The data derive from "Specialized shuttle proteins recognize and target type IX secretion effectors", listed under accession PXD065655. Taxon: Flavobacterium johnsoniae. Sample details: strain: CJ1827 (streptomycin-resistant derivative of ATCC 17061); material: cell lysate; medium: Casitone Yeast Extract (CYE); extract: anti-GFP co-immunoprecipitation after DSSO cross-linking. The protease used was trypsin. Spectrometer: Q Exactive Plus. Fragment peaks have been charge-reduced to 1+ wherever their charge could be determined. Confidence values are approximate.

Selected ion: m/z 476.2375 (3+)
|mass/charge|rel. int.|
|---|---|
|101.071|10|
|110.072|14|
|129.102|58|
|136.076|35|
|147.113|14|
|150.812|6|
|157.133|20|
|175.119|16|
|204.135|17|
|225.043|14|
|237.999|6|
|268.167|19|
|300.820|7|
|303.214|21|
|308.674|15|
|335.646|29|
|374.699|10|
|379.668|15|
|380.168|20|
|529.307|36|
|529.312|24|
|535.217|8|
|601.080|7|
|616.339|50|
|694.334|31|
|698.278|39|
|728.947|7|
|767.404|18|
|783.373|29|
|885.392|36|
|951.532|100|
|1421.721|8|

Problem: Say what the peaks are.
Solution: 175.119 -> y1+; 303.214 -> y2+; 529.307 -> y4+; 616.339 -> y5+; 308.674 -> y5++; 535.217 -> b5+; 698.278 -> b6+; 136.076 -> immonium Y

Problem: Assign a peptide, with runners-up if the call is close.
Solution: SGDKM[Oxidation]YISPEKR (confidence 0.99)